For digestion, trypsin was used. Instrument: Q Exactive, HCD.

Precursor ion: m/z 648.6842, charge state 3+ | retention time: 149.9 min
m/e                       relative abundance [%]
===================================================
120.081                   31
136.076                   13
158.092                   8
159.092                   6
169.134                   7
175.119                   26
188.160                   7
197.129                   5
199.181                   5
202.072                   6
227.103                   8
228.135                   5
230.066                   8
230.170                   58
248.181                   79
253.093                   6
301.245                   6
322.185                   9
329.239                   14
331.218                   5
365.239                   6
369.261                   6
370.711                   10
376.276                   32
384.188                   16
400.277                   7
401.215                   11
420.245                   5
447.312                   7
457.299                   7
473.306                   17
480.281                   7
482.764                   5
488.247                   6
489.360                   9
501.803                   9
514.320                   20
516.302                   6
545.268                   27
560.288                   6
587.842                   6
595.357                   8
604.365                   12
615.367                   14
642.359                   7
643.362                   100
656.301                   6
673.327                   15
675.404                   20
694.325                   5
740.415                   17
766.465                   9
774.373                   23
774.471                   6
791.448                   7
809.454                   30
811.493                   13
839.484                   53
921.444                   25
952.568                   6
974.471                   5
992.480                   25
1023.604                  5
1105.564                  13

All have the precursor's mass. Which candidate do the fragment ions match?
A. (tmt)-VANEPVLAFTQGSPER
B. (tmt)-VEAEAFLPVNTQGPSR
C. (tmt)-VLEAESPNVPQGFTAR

Pick A, (tmt)-VANEPVLAFTQGSPER. A count of matched b and y ions gives 17 for A, 2 for B and 2 for C.

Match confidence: 99%
Assigned peaks: immonium F = 120.081, y1-NH3 = 158.092, int PV-CO = 169.134, y1 = 175.119, int PV = 197.129, int EP = 227.103, intact tag = 230.170, a1 = 301.245, b1 = 329.239, y3-NH3 = 384.188, b2 = 400.277, y3 = 401.215, y4 = 488.247, b3 = 514.320, y5 = 545.268, a4 = 615.367, b4 = 643.362, y6-NH3 = 656.301, y6 = 673.327, b5 = 740.415, y7 = 774.373, a6 = 811.493, b6 = 839.484, y8 = 921.444, b7 = 952.568, y9-H2O = 974.471, y9 = 992.480, b8 = 1023.604, y10 = 1105.564